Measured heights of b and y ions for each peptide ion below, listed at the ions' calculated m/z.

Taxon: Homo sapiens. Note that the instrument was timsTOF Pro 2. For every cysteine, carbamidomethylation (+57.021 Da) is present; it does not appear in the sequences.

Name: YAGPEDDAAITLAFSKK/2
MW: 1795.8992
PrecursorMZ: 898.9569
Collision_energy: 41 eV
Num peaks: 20
292.129 69 b3+
362.240 94 y3+
509.308 87 y4+
518.225 66 b5+
580.345 69 y5+
633.251 100 b6+
693.429 67 y6+
748.278 76 b7+
794.477 31 y7+
819.316 28 b8+
890.353 26 b9+
907.561 83 y8+
978.598 30 y9+
1003.437 27 b10+
1049.635 80 y10+
1104.484 60 b11+
1279.689 30 y12+
1408.732 31 y13+
1505.785 23 y14+
1562.806 99 y15+

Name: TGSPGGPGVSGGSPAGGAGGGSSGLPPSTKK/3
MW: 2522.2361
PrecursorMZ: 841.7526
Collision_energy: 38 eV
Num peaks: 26
246.108 46 b3+
400.183 48 b5+
457.204 42 b6+
560.340 45 y5+
586.817 37 y13++
657.393 46 y6+
679.357 42 y16++
710.347 86 b9+
763.402 19 y18++
827.499 34 y8+
854.400 32 b11+
863.940 53 y21++
907.456 39 y22++
914.531 50 y9+
985.500 68 y24++
1001.563 27 y10+
1034.027 100 y25++
1062.538 34 y26++
1091.048 44 y27++
1095.506 34 b14+
1115.605 19 y12+
1139.575 75 y28++
1172.627 9 y13+
1183.091 34 y29++
1300.686 8 y15+
1351.624 18 b18+

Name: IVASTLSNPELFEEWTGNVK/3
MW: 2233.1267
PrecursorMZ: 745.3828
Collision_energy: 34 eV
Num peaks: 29
284.197 14 b3+
360.224 34 y3+
371.229 36 b4+
417.211 46 y7++
417.246 48 y4+
472.277 69 b5+
481.733 77 y8++
518.293 37 y5+
555.267 94 y9++
585.361 49 b6+
672.393 37 b7+
704.373 100 y6+
724.856 41 y12++
786.436 71 b8+
825.394 27 y14++
833.415 43 y7+
881.936 45 y15++
883.488 18 b9+
962.458 26 y8+
1011.494 32 y18++
1012.531 40 b10+
1109.526 17 y9+
1125.615 59 b11+
1222.610 52 y10+
1272.683 37 b12+
1351.653 43 y11+
1401.726 23 b13+
1448.706 23 y12+
1530.769 17 b14+

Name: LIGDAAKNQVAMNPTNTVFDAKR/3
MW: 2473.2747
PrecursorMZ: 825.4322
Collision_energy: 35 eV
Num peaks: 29
303.214 39 y2+
374.251 29 y3+
399.224 24 b4+
470.261 42 b5+
541.298 35 b6+
541.304 71 b11++
574.807 23 y10++
631.828 100 y11++
636.346 63 y5+
663.845 40 b13++
669.393 37 b7+
697.348 43 y12++
732.867 54 y13++
735.415 54 y6+
782.401 41 y14++
783.436 8 b8+
836.462 19 y7+
846.430 59 y15++
903.452 27 y16++
950.505 40 y8+
1010.563 8 b10+
1051.553 40 y9+
1081.600 8 b11+
1096.050 42 y20++
1124.561 36 y21++
1148.606 17 y10+
1181.103 40 y22++
1262.649 22 y11+
1326.683 20 b13+

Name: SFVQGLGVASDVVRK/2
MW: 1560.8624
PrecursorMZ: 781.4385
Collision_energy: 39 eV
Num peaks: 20
235.108 47 b2+
303.214 40 y2+
334.176 43 b3+
402.282 24 y3+
462.235 40 b4+
501.351 18 y4+
519.256 37 b5+
616.378 57 y5+
632.340 69 b6+
689.362 49 b7+
703.410 75 y6+
774.447 94 y7+
788.430 45 b8+
859.467 38 b9+
873.515 71 y8+
930.537 100 y9+
1043.621 9 y10+
1100.642 81 y11+
1160.595 36 b12+
1228.701 24 y12+

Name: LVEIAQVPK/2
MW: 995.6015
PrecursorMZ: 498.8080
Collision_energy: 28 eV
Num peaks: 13
213.160 18 b2+
244.166 14 y2+
342.202 23 b3+
343.234 11 y3+
455.286 9 b4+
471.293 5 y4+
526.324 4 b5+
542.330 44 y5+
654.382 6 b6+
655.414 34 y6+
753.451 2 b7+
784.456 100 y7+
883.525 19 y8+

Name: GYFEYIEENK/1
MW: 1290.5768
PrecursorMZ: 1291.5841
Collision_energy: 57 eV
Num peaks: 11
368.160 90 b3+
497.203 100 b4+
519.241 88 y4+
632.325 81 y5+
660.266 52 b5+
773.350 85 b6+
795.388 37 y6+
902.393 62 b7+
1031.436 29 b8+
1071.499 33 y8+
1145.479 69 b9+

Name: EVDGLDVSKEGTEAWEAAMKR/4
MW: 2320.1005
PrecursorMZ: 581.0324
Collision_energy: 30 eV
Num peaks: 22
401.167 70 b4+
434.254 93 y3+
446.229 46 y7++
472.240 23 b9++
505.292 78 y4+
546.269 67 y9++
576.329 51 y5+
615.796 63 b12++
625.303 73 y11++
629.278 12 b6+
689.825 58 y12++
705.371 100 y6+
728.346 11 b7+
753.872 32 y13++
797.388 81 y14++
815.378 24 b8+
891.451 51 y7+
904.436 37 y16++
962.488 48 y8+
1091.530 44 y9+
1192.578 10 y10+
1249.599 12 y11+

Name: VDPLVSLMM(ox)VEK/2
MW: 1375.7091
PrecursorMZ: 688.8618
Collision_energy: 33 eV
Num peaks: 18
312.155 65 b3+
375.224 64 y3+
425.239 66 b4+
522.259 38 y4+
524.308 41 b5+
611.340 40 b6+
653.300 40 y5+
724.424 41 b7+
766.384 86 y6+
853.416 100 y7+
855.464 18 b8+
952.484 64 y8+
1002.500 55 b9+
1065.568 31 y9+
1101.568 9 b10+
1162.621 24 y10+
1230.611 28 b11+
1277.648 21 y11+

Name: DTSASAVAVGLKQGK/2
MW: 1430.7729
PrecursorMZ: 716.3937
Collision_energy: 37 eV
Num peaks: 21
304.114 48 b3+
332.193 54 y3+
460.288 50 y4+
462.183 33 b5+
533.220 34 b6+
573.372 20 y5+
630.393 100 y6+
632.289 38 b7+
703.326 8 b8+
729.462 65 y7+
800.499 89 y8+
802.394 45 b9+
859.416 8 b10+
899.567 40 y9+
970.604 49 y10+
972.500 33 b11+
1057.636 38 y11+
1100.595 43 b12+
1128.674 9 y12+
1215.706 27 y13+
1228.653 17 b13+

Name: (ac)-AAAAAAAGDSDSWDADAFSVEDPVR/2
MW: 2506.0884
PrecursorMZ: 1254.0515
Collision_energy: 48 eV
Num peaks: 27
256.129 81 b3+
274.187 65 y2+
327.166 60 b4+
371.240 59 y3+
398.203 97 b5+
469.241 58 b6+
486.267 48 y4+
540.278 100 b7+
597.299 50 b8+
615.310 89 y5+
712.326 34 b9+
714.378 57 y6+
799.358 65 b10+
801.410 76 y7+
914.385 29 b11+
948.479 64 y8+
1001.417 18 b12+
1019.516 40 y9+
1134.543 17 y10+
1187.496 35 b13+
1205.580 8 y11+
1302.523 33 b14+
1320.607 43 y12+
1488.587 8 b16+
1506.686 24 y13+
1559.625 22 b17+
1593.718 17 y14+

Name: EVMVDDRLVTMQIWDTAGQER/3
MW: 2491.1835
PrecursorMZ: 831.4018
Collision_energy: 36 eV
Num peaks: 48
229.118 17 b2+
304.162 13 y2+
360.159 7 b3+
388.680 17 y7++
432.220 15 y3+
459.227 11 b4+
479.737 14 b8++
481.720 11 y8++
489.242 28 y4+
529.271 11 b9++
538.262 13 y9++
560.279 15 y5+
574.254 18 b5+
579.795 13 b10++
602.291 31 y10++
645.315 12 b11++
661.326 37 y6+
667.812 16 y11++
689.281 5 b6+
709.344 63 b12++
718.335 16 y12++
765.886 29 b13++
776.353 84 y7+
824.412 15 y14++
845.382 11 b7+
858.926 19 b14++
902.462 6 y15++
916.440 9 b15++
958.466 9 b8+
959.976 13 y16++
962.433 100 y8+
966.963 7 b16++
1002.482 8 b17++
1017.489 18 y17++
1057.535 10 b9+
1067.023 20 y18++
1075.517 14 y9+
1095.022 6 b19++
1132.544 13 y19++
1158.582 4 b10+
1159.543 17 b20++
1182.078 6 y20++
1203.575 16 y10+
1289.623 6 b11+
1334.616 3 y11+
1417.681 4 b12+
1435.663 8 y12+
1530.766 8 b13+